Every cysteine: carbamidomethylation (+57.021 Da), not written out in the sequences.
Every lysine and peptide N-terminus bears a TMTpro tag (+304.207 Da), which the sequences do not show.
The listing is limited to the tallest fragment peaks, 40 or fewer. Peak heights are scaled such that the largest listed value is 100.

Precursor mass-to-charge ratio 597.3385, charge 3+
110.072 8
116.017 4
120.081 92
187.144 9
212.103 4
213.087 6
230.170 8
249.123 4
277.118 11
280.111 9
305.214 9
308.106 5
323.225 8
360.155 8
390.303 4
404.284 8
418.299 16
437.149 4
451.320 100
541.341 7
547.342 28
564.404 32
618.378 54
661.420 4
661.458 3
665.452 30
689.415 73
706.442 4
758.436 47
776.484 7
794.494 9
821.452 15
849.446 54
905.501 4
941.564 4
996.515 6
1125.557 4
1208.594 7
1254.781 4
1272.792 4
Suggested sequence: IEAACFETIK
Est. probability: 99%
PTMs: only the fixed ones; Elemental formula: C68[13C]14H134N14[15N]4O23S; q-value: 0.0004; Precursor neutral mass: 1788.994 Da
Fragment annotation:
120.08: immonium F
249.12: int. FE-CO
277.12: int. FE
280.11: int. CF-CO
305.21: whole tag
308.11: int. CF
390.30: a1
418.30: b1
437.15: int. CFE
451.32: y1
547.34: b2
564.40: y2
618.38: b3
661.42: a4
665.45: y3
689.42: b4
776.48: y4-H2O
794.49: y4
821.45: a5
849.45: b5
941.56: y5
996.52: b6
1125.56: b7
1208.59: b8-H2O

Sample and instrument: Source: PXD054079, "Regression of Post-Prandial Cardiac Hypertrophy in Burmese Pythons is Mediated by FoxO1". The sample under study is from Python bivittatus. Conditions of this sample: material: heart ventricle tissue; mixed: pooled feeding timepoints (TMT multiplex). Cleaved with trypsin. Instrument used: Q Exactive HF-X. Multiply charged fragments may be listed at their singly charged m/z, since the data were charge-deconvoluted.